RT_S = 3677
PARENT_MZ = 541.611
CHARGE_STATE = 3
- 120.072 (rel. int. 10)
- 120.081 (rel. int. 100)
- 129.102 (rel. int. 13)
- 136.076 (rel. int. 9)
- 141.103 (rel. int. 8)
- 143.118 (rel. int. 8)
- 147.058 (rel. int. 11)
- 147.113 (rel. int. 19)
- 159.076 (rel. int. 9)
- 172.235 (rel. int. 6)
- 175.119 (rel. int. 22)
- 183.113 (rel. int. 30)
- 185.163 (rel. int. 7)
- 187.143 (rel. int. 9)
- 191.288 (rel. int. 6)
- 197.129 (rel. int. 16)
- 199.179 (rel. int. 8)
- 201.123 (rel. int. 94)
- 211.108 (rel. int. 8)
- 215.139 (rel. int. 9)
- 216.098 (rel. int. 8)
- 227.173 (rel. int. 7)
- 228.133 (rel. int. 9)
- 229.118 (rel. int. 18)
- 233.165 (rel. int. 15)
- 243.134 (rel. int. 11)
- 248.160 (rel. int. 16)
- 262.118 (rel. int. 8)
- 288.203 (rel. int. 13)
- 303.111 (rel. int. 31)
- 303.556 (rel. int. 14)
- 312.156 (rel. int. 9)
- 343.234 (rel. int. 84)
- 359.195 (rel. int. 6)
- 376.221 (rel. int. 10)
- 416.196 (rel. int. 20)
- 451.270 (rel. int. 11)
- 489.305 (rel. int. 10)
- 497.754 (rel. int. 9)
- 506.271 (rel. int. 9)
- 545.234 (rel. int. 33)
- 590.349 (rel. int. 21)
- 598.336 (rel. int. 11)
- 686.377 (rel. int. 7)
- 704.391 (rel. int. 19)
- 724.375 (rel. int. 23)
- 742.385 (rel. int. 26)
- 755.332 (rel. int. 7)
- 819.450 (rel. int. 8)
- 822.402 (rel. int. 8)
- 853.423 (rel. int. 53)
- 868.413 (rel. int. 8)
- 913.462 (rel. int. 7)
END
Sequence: C[+71.0371]QLEINFNTLQTK, 0.99
PTMs: propionamide on C1 | Molecular formula: C70H115N19O23S | Calculated mass: 1621.8134 Da | Bonds covered: 9 of 12 | Measured neutral mass: 1621.811 Da
Fragment matches: 120.081 [immonium F] | 129.102 [y1-H2O] | 147.058 [a1] | 147.113 [y1] | 248.160 [y2] | 303.111 [b2] | 359.195 [y3-NH3] | 376.221 [y3] | 416.196 [b3] | 489.305 [y4] | 545.234 [b4] | 590.349 [y5] | 686.377 [y6-H2O] | 704.391 [y6] | 755.332 [b6-NH3]

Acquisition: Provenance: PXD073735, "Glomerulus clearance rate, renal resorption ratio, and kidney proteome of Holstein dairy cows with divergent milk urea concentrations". The biological material was derived from Bos taurus. Protein cleavage by trypsin. Mass spectrometer used: Q Exactive HF.